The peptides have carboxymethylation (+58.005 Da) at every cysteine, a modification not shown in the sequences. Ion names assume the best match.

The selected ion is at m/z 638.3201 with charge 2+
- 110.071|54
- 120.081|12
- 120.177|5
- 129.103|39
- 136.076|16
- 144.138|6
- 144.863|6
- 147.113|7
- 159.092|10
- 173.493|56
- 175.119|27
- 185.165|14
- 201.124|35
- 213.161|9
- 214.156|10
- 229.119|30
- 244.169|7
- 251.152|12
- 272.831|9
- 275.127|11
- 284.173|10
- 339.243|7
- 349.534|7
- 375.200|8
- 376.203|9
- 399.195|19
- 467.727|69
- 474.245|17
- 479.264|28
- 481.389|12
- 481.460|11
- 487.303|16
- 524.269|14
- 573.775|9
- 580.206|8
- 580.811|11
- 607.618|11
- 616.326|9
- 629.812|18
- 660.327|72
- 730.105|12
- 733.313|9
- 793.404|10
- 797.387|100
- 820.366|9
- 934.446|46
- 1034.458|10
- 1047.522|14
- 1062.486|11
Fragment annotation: y1 = 175.119; y4 = 474.245; y5 = 660.327; y6 = 797.387; y6^2 = 399.195; y7 = 934.446; y7^2 = 467.727; y8 = 1047.522; y8^2 = 524.269; y9^2 = 580.811; b2 = 229.119; b4 = 479.264; b5 = 616.326; a2 = 201.124; precursor-NH3^2 = 629.812; int. IH = 251.152; int. HH = 275.127; H immonium = 110.071; W immonium = 159.092
Proposed peptide: DIIHHWNANR [0.99]
Formula: C56H82N20O15; Precursor mass error: -0.9 ppm; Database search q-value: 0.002

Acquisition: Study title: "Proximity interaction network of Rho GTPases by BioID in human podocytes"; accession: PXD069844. The analysed material came from Homo sapiens. BioID proximity labelling in immortalized human podocytes with BirA-tagged RhoA, Rac1 and Cdc42 baits. Baits cover wild-type, nucleotide-free and constitutively active forms to map interactors of each nucleotide state. The sample: material: immortalized podocytes, streptavidin pulldown; treatment: BioID bait Rac1; genotype: wild type. The peptides come from proteins digested with trypsin. What were the spectra measured on? Orbitrap Fusion.